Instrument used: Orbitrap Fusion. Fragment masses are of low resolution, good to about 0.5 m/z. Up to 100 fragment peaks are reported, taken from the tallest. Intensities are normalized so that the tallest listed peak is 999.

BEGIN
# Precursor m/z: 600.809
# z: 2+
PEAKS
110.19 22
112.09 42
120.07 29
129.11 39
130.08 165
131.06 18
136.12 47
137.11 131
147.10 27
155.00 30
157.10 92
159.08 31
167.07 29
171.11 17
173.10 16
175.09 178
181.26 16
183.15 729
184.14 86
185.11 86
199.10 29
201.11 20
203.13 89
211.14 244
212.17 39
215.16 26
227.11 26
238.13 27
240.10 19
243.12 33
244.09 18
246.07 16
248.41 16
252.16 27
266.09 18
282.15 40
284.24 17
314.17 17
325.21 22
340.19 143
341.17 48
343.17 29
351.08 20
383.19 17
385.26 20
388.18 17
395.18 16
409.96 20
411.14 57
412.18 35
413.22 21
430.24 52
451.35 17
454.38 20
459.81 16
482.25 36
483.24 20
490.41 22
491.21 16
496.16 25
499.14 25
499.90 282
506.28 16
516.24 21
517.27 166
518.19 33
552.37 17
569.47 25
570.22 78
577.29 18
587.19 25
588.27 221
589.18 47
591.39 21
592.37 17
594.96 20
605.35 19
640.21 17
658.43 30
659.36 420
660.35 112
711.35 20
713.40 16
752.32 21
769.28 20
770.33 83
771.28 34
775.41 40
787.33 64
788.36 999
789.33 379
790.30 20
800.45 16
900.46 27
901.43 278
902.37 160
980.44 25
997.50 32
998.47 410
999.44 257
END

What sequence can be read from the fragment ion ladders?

A precursor at m/z 600.809 with charge 2+ means a neutral mass of 1199.603 Da.

y series, read from the C-terminus, beginning at water plus a proton (19.018):
y? 343.17: +324.15 = residues left unassigned
y? 430.24: +87.07 = S
y? 517.27: +87.03 = S
y? 588.27: +71.00 = A
y? 659.36: +71.09 = A
y? 788.36: +129.00 = E
y? 901.43: +113.07 = L/I
y? 998.47: +97.04 = P
Spacing between the final y ion and MH+: 202.14 = possibly A + M, or D + S, or T + T (order not shown)

These singly charged ions give only part of the sequence: [202.14]PLEAASS[324.15]. Any L could be I.

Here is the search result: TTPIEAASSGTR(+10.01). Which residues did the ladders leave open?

Gap 202.14 -> TT (202.095)
Gap 324.15 -> GTR(+10.01) (324.179)
The whole peptide comes to 1199.602 Da, against 1199.603 measured.

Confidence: high
Labelled peaks: 167.07 [y1-H2O], 175.09 [a2], 185.11 [y1 or b2-H2O], 203.13 [b2], 282.15 [b3-H2O], 325.21 [y3-H2O], 343.17 [y3], 430.24 [y4], 499.90 [y10²⁺], 517.27 [y5], 518.19 [y5 13C], 570.22 [y6-H2O], 588.27 [y6], 589.18 [y6 13C], 659.36 [y7], 660.35 [y7 13C], 770.33 [y8-H2O], 771.28 [y8-H2O 13C], 788.36 [y8], 789.33 [y8 13C], 901.43 [y9], 902.37 [y9 13C], 980.44 [y10-H2O], 998.47 [y10], 999.44 [y10 13C]